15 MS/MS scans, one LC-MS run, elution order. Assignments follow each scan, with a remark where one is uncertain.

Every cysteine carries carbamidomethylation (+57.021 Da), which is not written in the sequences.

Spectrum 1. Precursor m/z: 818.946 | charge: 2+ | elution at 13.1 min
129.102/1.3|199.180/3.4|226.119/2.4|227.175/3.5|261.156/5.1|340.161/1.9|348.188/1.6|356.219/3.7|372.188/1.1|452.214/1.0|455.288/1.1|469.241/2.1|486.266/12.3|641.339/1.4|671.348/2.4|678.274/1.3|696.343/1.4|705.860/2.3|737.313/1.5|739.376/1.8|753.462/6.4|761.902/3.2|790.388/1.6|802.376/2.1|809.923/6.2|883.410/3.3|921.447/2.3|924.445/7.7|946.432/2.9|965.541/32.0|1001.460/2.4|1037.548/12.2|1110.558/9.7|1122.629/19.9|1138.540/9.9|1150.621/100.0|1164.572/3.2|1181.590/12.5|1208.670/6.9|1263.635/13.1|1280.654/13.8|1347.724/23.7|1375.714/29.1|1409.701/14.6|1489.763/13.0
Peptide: LLEVAARPDANPQNK with an M+1 precursor
How sure: 99%
Modified residues: none | Explained intensity: 79% | Neutral mass: 1635.877 Da (M+1 peak) | Residues whose order the peaks leave open: A6-R7, P8-D9, A10-N11, P12-Q13
Fragment matches: y1-H2O at 129.102, a2 at 199.180, internal-PQ at 226.119, b2 at 227.175, y2 at 261.156, internal-NPQ at 340.161, b3 at 356.219, y3-NH3 at 372.188, b4 at 455.288, y4-NH3 at 469.241, y4 at 486.266, y6 at 671.348, y13-H2O²⁺ at 696.343, b7 at 753.462, y14²⁺ at 761.902, precursor-NH3²⁺ at 809.923, b9 at 965.541, y10 at 1110.558, a11 at 1122.629, b11 at 1150.621, y11-NH3 at 1164.572, y11 at 1181.590, y12-NH3 at 1263.635, y12 at 1280.654, b13 at 1375.714, y13 at 1409.701, b14 at 1489.763

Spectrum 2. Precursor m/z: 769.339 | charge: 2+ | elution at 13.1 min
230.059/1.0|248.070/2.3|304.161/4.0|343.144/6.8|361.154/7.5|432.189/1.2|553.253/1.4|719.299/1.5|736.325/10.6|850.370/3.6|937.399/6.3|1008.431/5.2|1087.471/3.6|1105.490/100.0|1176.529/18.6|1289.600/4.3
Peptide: CSLAPASNPGYDER with an M+1 precursor
How sure: 99%
Modified residues: only the fixed ones | Explained intensity: 100% | Neutral mass: 1536.663 Da (M+1 peak) | Residues whose order the peaks leave open: C1-S2, P9-D12, E13-R14
Fragment matches: b2-H2O at 230.059, b2 at 248.070, y2 at 304.161, b3-H2O at 343.144, b3 at 361.154, b4 at 432.189, y10²⁺ at 553.253, y6-NH3 at 719.299, y6 at 736.325, y7 at 850.370, y8 at 937.399, y9 at 1008.431, y10-H2O at 1087.471, y10 at 1105.490, y11 at 1176.529, y12 at 1289.600

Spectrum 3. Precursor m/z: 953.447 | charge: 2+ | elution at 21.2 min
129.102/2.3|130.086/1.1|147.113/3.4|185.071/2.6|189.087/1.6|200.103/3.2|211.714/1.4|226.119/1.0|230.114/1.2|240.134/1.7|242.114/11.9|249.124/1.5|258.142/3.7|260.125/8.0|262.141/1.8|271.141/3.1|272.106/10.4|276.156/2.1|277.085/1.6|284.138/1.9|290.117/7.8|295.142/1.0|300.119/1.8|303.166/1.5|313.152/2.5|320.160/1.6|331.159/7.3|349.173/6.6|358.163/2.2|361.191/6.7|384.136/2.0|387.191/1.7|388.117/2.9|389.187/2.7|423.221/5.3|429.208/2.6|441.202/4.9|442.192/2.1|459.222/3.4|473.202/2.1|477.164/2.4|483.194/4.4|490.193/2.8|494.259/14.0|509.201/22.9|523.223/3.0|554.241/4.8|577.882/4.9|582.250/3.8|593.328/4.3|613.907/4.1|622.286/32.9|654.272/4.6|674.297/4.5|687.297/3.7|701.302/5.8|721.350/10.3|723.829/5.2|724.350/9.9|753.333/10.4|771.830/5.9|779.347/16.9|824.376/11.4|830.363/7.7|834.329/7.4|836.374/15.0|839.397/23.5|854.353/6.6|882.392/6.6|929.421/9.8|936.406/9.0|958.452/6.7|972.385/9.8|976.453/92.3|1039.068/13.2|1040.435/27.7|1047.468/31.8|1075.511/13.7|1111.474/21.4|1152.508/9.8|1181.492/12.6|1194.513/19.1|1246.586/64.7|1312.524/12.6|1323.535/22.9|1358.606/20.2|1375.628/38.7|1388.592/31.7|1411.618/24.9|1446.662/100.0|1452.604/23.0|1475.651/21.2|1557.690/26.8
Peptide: TSAAQAEGNVHDMVAFEK with an M+1 precursor
How sure: 99%
Modified residues: none | Explained intensity: 51% | Neutral mass: 1904.879 Da (M+1 peak) | Residues whose order the peaks leave open: T1-S2, G8-N9, D12-M13
Fragment matches: y1-H2O at 129.102, y1-NH3 at 130.086, y1 at 147.113, b2 at 189.087, internal-AQ at 200.103, internal-SAA at 230.114, b3-H2O at 242.114, y2-H2O at 258.142, b3 at 260.125, internal-AAQ at 271.141, y2 at 276.156, a4 at 303.166, b4-H2O at 313.152, b4 at 331.159, y3 at 423.221, b5-H2O at 441.202, b5-NH3 at 442.192, b5 at 459.222, y4 at 494.259, b12-H2O²⁺ at 582.250, y5 at 593.328, y13²⁺ at 723.829, y14-NH3²⁺ at 779.347, b9 at 830.363, y7 at 839.397, b10 at 929.421, y8-H2O at 958.452, y8 at 976.453, y9 at 1075.511, y11 at 1246.586, y12-NH3 at 1358.606, y12 at 1375.628, b14 at 1411.618, y13 at 1446.662, y14-NH3 at 1557.690

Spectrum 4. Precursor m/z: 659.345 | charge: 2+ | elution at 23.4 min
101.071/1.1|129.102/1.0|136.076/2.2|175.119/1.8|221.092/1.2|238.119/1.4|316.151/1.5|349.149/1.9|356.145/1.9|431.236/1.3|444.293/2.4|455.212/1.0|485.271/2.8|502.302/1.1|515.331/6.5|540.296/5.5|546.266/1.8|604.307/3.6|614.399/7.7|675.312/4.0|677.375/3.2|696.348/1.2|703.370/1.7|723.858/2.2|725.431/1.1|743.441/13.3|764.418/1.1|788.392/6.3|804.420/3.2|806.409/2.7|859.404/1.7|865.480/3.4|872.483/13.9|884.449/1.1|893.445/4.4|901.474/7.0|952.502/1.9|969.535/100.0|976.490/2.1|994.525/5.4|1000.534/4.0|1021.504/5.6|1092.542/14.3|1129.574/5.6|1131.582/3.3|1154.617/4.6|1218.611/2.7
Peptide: SVEVLLEDQQR with an M+2 precursor
How sure: 90%
Modified residues: none | Explained intensity: 13% | Neutral mass: 1316.675 Da (M+2 peak) | Residues whose order the peaks leave open: S1-V2
Fragment matches: Q immonium at 101.071, y1 at 175.119, b3 at 316.151, y3 at 431.236, y4 at 546.266, y5 at 675.312, y6 at 788.392, y7-NH3 at 884.449, y7 at 901.474, y8 at 1000.534, y9 at 1129.574

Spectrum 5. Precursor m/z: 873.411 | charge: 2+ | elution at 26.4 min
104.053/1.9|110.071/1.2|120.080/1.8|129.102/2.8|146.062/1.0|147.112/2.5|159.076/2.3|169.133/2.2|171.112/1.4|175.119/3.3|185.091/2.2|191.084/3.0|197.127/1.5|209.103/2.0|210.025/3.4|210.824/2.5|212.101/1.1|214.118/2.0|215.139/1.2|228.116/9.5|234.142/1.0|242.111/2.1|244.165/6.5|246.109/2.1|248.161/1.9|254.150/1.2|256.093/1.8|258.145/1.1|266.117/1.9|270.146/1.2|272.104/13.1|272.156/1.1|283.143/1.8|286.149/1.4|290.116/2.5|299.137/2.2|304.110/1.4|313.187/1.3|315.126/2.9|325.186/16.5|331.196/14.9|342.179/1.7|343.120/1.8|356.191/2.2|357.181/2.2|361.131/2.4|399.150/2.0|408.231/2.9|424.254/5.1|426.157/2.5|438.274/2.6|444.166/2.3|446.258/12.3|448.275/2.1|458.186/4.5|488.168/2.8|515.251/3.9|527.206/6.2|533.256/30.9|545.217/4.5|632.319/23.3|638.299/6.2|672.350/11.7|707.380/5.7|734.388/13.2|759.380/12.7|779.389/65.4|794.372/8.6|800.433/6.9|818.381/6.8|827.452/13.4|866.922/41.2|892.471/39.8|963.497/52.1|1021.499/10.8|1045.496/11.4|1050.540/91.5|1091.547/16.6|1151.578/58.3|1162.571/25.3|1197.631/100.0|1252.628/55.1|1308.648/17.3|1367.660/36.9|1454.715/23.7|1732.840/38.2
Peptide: MSASDTTSAIFVSDSPK with an M+2 precursor
How sure: 99%
Modified residues: none | Explained intensity: 53% | Neutral mass: 1744.807 Da (M+2 peak) | Residues whose order the peaks leave open: M1-A3, S13-D14
Fragment matches: M immonium at 104.053, F immonium at 120.080, y1-H2O at 129.102, y1 at 147.112, internal-SA at 159.076, internal-SP at 185.091, a2 at 191.084, y2 at 244.165, internal-SAS at 246.109, b3-H2O at 272.104, b3 at 290.116, internal-SDT at 304.110, y3-H2O at 313.187, y3 at 331.196, internal-SASD at 361.131, y5-H2O at 515.251, y5 at 533.256, y6 at 632.319, y7 at 779.389, y8 at 892.471, y9 at 963.497, y10 at 1050.540, y11 at 1151.578, y12 at 1252.628, y13 at 1367.660, y14 at 1454.715

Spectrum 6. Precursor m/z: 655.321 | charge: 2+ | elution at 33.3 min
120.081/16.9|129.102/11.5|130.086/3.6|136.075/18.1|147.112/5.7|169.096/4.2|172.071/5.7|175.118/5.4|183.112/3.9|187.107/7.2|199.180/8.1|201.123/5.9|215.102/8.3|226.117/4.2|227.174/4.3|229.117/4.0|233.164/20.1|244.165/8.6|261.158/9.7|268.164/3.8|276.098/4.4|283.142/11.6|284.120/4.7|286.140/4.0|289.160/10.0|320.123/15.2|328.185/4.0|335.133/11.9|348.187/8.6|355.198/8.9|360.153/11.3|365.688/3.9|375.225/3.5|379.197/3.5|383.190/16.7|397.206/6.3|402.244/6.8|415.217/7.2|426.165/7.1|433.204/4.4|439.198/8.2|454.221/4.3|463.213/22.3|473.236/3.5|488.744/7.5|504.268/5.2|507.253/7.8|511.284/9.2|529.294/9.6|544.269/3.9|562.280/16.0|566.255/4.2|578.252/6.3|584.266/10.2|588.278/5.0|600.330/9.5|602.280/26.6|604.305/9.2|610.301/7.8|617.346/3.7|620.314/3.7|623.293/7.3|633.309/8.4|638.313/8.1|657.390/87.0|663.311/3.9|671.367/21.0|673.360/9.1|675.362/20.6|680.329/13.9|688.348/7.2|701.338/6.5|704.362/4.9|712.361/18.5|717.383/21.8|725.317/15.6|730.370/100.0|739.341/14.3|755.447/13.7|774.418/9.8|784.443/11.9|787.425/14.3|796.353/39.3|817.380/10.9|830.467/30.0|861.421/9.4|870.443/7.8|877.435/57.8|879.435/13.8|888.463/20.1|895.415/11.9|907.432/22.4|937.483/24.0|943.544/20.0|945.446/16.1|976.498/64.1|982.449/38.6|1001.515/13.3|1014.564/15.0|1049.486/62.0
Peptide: DVLSVAFSSN(deam)NR
How sure: 70%
Runners-up: DVLSVAFSSNN(deam)R [15%]; anything else [15%]
The peaks do not settle the modification site.
Neutral mass: 1308.627 Da
Fragment matches under the best match: F immonium at 120.081, y1 at 175.118, a2 at 187.107, b2 at 215.102, y2 at 289.160, b3 at 328.185, b4-H2O at 397.206, b4 at 415.217, y5 at 578.252, y6 at 725.317, y7 at 796.353, y8 at 895.415, y9 at 982.449

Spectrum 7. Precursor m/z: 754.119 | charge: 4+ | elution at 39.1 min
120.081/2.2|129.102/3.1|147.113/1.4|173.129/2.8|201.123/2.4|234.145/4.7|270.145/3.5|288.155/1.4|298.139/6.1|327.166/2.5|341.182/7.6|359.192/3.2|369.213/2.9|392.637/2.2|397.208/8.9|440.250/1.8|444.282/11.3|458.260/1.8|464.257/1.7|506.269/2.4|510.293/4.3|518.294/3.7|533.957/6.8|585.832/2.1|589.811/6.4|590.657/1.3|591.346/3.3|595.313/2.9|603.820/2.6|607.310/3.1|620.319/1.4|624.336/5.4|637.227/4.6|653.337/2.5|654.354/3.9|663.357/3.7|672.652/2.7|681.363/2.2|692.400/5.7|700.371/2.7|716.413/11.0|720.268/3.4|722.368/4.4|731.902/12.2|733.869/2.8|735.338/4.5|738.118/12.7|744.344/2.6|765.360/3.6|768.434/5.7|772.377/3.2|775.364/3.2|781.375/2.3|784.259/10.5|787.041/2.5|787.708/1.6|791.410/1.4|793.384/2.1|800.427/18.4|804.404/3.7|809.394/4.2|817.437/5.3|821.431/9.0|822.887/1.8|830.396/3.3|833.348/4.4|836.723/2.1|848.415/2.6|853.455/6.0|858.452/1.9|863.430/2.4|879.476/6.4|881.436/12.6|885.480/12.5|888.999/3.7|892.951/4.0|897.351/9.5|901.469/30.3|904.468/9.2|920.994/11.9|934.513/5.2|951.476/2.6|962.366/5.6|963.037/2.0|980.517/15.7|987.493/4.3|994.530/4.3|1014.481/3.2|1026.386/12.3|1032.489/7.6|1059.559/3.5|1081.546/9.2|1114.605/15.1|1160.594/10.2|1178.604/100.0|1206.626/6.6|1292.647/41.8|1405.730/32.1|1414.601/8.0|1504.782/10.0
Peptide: KDM(diox)MDMLEFAGLHGVKPM(ox)IETFPLSK
How sure: 30%
Runners-up: KDMMDM(diox)LEFAGLHGVKPM(ox)IETFPLSK [30%]; KDMM(diox)DMLEFAGLHGVKPM(ox)IETFPLSK [30%]
The peaks do not settle the modification site.
Neutral mass: 3012.447 Da
Fragment matches under the best match: F immonium at 120.081, y1-H2O at 129.102, y1 at 147.113, internal-LS-CO at 173.129, internal-LS at 201.123, y2 at 234.145, b6²⁺ at 392.637, y4 at 444.282, y14³⁺ at 533.957, y10²⁺ at 589.811, y16³⁺ at 590.657, y5 at 591.346, y18³⁺ at 663.357, y6 at 692.400, y13²⁺ at 731.902, internal-PM(ox)IETF at 735.338, precursor-CH4SO⁴⁺ at 738.118, y14-CH4SO²⁺ at 768.434, b6 at 784.259, y14-H2O²⁺ at 791.410, y14²⁺ at 800.427, y7-NH3 at 804.404, y7 at 821.431, y16²⁺ at 885.480, y17-CH4SO²⁺ at 888.999, b7 at 897.351, y17²⁺ at 920.994, y8 at 934.513, y18²⁺ at 994.530, b8 at 1026.386, y9 at 1081.546, y10-CH4SO at 1114.605, y10-H2O at 1160.594, y10 at 1178.604, b12 at 1414.601

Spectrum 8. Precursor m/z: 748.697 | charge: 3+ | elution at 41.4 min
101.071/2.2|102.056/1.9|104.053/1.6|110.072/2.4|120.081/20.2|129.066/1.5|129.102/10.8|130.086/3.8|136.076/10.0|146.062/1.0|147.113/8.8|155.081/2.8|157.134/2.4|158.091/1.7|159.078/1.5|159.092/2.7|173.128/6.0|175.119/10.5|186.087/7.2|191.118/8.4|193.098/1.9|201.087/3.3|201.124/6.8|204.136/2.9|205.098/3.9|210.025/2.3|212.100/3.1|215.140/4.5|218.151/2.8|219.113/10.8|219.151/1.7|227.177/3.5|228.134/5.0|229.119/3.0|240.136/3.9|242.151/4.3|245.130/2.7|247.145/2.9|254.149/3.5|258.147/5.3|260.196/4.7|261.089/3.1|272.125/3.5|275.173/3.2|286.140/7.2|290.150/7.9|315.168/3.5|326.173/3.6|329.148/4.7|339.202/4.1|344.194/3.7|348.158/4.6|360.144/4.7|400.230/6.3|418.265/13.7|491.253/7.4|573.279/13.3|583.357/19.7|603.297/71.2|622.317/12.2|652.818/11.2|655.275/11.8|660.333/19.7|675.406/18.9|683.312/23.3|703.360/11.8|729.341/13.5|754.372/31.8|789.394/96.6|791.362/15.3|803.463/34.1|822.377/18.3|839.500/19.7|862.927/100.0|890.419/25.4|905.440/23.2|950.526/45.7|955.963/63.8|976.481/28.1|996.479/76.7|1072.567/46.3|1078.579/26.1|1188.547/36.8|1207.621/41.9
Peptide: ANFGEFATTVPGVFAAGDCRR with an M+1 precursor
How sure: 90%
Modified residues: only the fixed ones | Explained intensity: 36% | Neutral mass: 2243.069 Da (M+1 peak) | Residues whose order the peaks leave open: A1-N2, G4-E5, A7-T8, T9-V10, P11-D18, C19-R20
Fragment matches: E immonium at 102.056, F immonium at 120.081, a2 at 158.091, y1 at 175.119, b2 at 186.087, internal-VPG at 254.149, internal-FAA at 290.150, internal-EFA at 348.158, y3 at 491.253, y11²⁺ at 603.297, y13²⁺ at 703.360, y15²⁺ at 789.394, y16²⁺ at 862.927, y18²⁺ at 955.963, y11-NH3 at 1188.547

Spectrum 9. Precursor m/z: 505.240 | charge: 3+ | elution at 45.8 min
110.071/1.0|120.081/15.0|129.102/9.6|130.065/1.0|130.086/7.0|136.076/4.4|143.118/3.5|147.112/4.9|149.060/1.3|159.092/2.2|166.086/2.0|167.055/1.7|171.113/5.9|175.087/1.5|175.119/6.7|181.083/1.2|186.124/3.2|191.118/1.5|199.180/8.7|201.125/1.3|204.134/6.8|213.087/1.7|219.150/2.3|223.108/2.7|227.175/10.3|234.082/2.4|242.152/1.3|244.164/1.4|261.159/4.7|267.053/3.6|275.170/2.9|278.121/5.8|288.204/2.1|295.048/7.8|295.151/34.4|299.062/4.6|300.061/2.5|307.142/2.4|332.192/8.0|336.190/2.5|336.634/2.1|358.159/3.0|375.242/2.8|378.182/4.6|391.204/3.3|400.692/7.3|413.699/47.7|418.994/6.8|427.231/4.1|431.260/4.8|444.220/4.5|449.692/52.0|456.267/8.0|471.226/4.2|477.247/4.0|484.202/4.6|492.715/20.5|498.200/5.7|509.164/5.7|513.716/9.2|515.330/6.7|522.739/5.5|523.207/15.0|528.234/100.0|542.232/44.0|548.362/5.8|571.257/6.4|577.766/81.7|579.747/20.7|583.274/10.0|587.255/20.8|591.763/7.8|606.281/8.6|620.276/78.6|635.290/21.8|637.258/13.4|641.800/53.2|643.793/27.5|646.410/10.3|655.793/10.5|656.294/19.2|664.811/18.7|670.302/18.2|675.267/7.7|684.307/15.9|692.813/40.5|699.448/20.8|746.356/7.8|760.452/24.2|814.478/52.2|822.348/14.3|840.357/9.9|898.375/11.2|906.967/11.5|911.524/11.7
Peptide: GGLIFWADNAVGAGK and a calcium ion in place of two protons (+37.947 Da), position not fixed by the fragments
How sure: 40%
Runners-up: anything else [60%]
Neutral mass: 1512.698 Da
Fragment matches: F immonium at 120.081, y1-H2O at 129.102, y1-NH3 at 130.086, y1 at 147.112, W immonium at 159.092, y2-H2O at 186.124, y2 at 204.134, y3 at 275.170, y4 at 332.192, y5 at 431.260, y10²⁺ at 513.716, y11²⁺ at 587.255, y12²⁺ at 643.793, y9-H2O at 822.348, y9 at 840.357, b8 at 898.375

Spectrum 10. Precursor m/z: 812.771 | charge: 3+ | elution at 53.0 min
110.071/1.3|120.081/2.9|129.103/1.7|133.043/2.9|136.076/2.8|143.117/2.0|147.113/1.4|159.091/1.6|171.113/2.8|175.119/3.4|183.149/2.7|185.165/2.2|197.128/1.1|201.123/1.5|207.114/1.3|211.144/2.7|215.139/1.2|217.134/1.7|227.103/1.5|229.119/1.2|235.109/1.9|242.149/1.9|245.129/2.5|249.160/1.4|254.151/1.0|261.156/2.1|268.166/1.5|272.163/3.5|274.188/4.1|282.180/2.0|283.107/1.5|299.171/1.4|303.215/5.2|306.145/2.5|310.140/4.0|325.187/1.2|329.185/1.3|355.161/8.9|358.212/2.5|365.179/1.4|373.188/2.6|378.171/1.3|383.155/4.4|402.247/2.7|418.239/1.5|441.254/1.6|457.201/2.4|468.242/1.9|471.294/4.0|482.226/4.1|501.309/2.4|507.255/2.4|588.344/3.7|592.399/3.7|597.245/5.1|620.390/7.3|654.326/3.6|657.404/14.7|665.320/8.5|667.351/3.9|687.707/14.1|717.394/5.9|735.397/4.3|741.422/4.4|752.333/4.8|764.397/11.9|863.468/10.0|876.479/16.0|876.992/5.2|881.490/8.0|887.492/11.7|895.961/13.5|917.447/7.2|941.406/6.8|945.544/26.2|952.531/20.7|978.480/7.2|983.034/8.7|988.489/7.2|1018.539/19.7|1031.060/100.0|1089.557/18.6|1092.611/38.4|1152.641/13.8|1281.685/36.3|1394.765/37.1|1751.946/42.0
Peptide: IVCPPDPFLLESLASHGVVVQR with an M+3 precursor
How sure: 99%
Modified residues: only the fixed ones | Explained intensity: 53% | Neutral mass: 2435.291 Da (M+3 peak) | Residues whose order the peaks leave open: I1-C3, P4-D6, P7-L9, S12-L13, S15-H16, V20-Q21
Fragment matches: H immonium at 110.071, F immonium at 120.081, C(cam) immonium at 133.043, y1 at 175.119, a2 at 185.165, internal-SL at 201.123, internal-PF-CO at 217.134, internal-PF at 245.129, internal-FL at 261.156, internal-PPD at 310.140, internal-PFL at 358.212, b3 at 373.188, y3 at 402.247, y8²⁺ at 441.254, internal-PFLL at 471.294, y4 at 501.309, y6 at 657.404, y19³⁺ at 687.707, y8-H2O at 863.468, y16²⁺ at 876.479, y8 at 881.490, b17²⁺ at 917.447, y9 at 952.531, y19²⁺ at 1031.060, y11 at 1152.641, y12 at 1281.685, y13 at 1394.765, y16 at 1751.946

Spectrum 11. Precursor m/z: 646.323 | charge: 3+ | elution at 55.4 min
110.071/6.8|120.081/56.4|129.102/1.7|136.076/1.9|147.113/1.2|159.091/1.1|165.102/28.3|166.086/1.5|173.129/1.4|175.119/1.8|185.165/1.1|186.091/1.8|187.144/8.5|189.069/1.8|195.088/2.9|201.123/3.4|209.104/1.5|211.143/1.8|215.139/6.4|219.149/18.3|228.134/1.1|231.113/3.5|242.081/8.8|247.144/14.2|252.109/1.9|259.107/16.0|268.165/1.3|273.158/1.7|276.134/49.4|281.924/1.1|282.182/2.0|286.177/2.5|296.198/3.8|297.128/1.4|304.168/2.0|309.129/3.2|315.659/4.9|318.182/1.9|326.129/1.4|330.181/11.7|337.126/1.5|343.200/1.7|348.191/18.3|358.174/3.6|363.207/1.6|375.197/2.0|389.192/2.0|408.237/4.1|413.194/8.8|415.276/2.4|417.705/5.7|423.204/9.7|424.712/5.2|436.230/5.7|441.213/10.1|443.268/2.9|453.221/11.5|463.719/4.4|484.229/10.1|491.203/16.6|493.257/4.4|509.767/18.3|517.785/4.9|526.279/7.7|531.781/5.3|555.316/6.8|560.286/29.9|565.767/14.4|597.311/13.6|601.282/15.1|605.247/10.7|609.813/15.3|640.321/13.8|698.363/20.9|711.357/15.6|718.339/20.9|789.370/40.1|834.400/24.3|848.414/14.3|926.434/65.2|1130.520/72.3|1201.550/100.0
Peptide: FQFVTLAGFHALNHGMF
How sure: 99%
Modified residues: none | Explained intensity: 67% | Neutral mass: 1935.947 Da | Residues whose order the peaks leave open: F1-Q2, V4-L6, G8-F9, H14-G15
Fragment matches: H immonium at 110.071, F immonium at 120.081, y1 at 166.086, internal-VT-CO at 173.129, internal-TL-CO at 187.144, internal-GM at 189.069, internal-HG at 195.088, internal-VT at 201.123, internal-HA at 209.104, internal-TL at 215.139, internal-FV-CO at 219.149, internal-LN at 228.134, internal-FV at 247.144, internal-NH at 252.109, b2-NH3 at 259.107, internal-TLA-H2O at 268.165, b2 at 276.134, internal-TLA at 286.177, y2 at 297.128, internal-NHG at 309.129, internal-HGM at 326.129, internal-FVT-H2O at 330.181, internal-TLAG at 343.200, internal-FVT at 348.191, internal-AGFH at 413.194, b3 at 423.204, internal-HALN at 436.230, y8²⁺ at 463.719, y4 at 491.203, y10²⁺ at 565.767, y11²⁺ at 601.282, y5 at 605.247, precursor-H2O³⁺ at 640.321, y6 at 718.339, y7 at 789.370, y8 at 926.434, y10 at 1130.520, y11 at 1201.550

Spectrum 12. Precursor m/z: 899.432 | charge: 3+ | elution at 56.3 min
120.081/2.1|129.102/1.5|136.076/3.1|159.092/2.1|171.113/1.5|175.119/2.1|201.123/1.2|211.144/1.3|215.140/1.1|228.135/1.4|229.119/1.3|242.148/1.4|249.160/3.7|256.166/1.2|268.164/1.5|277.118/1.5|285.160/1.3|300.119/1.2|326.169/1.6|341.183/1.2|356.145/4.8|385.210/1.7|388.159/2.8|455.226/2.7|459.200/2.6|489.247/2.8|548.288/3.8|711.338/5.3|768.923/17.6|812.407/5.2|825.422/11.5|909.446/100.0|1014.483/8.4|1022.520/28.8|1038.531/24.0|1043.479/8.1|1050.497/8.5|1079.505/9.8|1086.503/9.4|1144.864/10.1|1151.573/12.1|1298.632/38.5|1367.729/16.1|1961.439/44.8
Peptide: MQQAPLGVSEPEEFELPTYLMER with an M+2 precursor
How sure: 99%
Modified residues: none | Explained intensity: 56% | Neutral mass: 2695.274 Da (M+2 peak) | Residues whose order the peaks leave open: M1-Q3, P5-V8, S9-E13, L20-E22
Fragment matches: F immonium at 120.081, Y immonium at 136.076, internal-LG at 171.113, y1 at 175.119, internal-PL at 211.144, internal-PLG at 268.164, internal-EF at 277.118, internal-EPE at 356.145, b3 at 388.159, y7²⁺ at 455.226, b4 at 459.200, y4 at 548.288, y5 at 711.338, y6 at 812.407, b8 at 825.422, y7 at 909.446, y8 at 1022.520, y9 at 1151.573, y10 at 1298.632

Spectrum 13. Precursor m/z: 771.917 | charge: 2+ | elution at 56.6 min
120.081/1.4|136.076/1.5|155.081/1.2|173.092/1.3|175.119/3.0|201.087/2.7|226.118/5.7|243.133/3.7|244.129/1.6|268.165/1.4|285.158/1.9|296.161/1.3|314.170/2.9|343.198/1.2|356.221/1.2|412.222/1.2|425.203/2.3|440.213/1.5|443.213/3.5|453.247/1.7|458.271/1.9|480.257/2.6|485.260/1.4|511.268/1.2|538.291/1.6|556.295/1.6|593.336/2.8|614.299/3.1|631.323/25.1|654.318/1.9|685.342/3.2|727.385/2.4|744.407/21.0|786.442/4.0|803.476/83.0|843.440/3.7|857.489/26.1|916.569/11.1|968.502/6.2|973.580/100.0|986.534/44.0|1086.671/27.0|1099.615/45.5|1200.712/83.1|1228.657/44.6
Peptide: EAIELEILPLMDR with an M+1 precursor
How sure: 99%
Modified residues: none | Explained intensity: 41% | Neutral mass: 1541.819 Da (M+1 peak) | Residues whose order the peaks leave open: E1-A2, P9-D12
Fragment matches: a2 at 173.092, y1 at 175.119, b2 at 201.087, internal-IE at 243.133, b3-H2O at 296.161, b3 at 314.170, b4-H2O at 425.203, b4 at 443.213, y8-NH3²⁺ at 485.260, b5-H2O at 538.291, b5 at 556.295, y5-NH3 at 614.299, y5 at 631.323, b6 at 685.342, y6-NH3 at 727.385, y6 at 744.407, y7 at 857.489, y8 at 986.534, y9 at 1099.615, y10 at 1228.657

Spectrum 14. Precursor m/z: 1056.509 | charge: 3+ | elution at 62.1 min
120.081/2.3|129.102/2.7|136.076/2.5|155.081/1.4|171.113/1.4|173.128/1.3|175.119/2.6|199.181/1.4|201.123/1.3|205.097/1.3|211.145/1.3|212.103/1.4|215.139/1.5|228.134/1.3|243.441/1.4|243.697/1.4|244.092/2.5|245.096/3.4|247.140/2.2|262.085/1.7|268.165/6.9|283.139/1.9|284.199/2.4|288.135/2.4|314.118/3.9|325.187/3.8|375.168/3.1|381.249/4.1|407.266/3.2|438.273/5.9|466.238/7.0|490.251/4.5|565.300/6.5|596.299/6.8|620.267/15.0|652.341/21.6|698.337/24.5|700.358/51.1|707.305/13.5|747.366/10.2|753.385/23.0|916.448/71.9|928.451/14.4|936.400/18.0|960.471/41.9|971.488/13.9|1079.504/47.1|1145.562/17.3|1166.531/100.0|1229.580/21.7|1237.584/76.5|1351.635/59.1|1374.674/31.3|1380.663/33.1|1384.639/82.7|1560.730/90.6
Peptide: ILTPSSASAFVVDPM(ox)SYFASYYTSVYQR with an M+1 precursor
How sure: 90%
Modified residues: oxidation on M15 | Explained intensity: 46% | Neutral mass: 3166.505 Da (M+1 peak) | Residues whose order the peaks leave open: I1-Y17, Y26-Q27
Fragment matches: F immonium at 120.081, Y immonium at 136.076, y1 at 175.119, a2 at 199.181, internal-LT at 215.139, internal-PM(ox) at 245.096, b4-H2O at 407.266, y3 at 466.238, y4 at 565.300, y5 at 652.341, y6 at 753.385, y7 at 916.448, y8 at 1079.504, y9 at 1166.531, y10 at 1237.584, y11 at 1384.639

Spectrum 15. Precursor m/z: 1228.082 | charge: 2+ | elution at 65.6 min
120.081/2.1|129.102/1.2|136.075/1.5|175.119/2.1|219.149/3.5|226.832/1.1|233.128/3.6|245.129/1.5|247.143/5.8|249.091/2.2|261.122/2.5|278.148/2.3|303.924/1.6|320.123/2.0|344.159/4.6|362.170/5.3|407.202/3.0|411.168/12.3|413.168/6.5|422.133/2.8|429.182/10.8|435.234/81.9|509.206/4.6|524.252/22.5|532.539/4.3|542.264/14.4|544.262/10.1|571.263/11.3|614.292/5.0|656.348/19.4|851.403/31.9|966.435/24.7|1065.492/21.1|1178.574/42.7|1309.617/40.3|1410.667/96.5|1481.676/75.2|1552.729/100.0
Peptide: VFFPYTM(ox)AATMLVDMGIDPYR with an M+1 precursor
How sure: 98%
Modified residues: oxidation on M7 | Explained intensity: 81% | Neutral mass: 2454.149 Da (M+1 peak) | Residues whose order the peaks leave open: V1-F2, F3-M7, M15-D18, P19-Y20
Fragment matches: F immonium at 120.081, Y immonium at 136.075, y1 at 175.119, a2 at 219.149, internal-PY-CO at 233.128, internal-FP at 245.129, b2 at 247.143, internal-TM(ox) at 249.091, internal-PY at 261.122, internal-TM(ox)A at 320.123, internal-PYT-H2O at 344.159, internal-PYT at 362.170, y3 at 435.234, internal-PYTM(ox) at 509.206, y7 at 851.403, y8 at 966.435, y9 at 1065.492, y10 at 1178.574, y11 at 1309.617, y12 at 1410.667, y13 at 1481.676, y14 at 1552.729

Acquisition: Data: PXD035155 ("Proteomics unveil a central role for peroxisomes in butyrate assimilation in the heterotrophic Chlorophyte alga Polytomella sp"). Organism(s): Polytomella sp. SAG 198.80. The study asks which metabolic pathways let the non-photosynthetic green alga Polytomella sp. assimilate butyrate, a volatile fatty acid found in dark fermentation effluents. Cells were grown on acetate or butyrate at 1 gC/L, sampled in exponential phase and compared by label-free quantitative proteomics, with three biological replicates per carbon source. Digestion enzyme: trypsin. Instrument of acquisition: Q Exactive HF.